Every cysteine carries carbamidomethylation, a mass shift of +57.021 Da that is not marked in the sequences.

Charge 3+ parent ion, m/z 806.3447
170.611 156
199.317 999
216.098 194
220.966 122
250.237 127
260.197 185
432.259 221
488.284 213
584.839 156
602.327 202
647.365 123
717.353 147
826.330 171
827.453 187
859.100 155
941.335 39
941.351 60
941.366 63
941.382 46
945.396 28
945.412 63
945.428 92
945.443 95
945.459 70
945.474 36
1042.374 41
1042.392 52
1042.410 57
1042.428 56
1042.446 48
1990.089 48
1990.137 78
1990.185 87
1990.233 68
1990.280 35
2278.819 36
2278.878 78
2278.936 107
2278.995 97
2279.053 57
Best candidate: ASVDHNSDDTTNTNNNDNNNLK
Assignment confidence: 0.90
Intensity explained: 24% | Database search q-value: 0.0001 | Order not shown by the fragments: A1-D8, T11-N14, L21-K22
Fragment ions:
260.197  y2
488.284  y4
602.327  y5
717.353  y6
826.330  b8
941.366  b9
945.396  y17-18^2+
945.443  y8
1042.410  b10

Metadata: Derived from Schistosoma mansoni. Sample conditions: material: esophageal fragment; time: adult, 45 days after mouse infection. Peptides were produced with trypsin as the protease.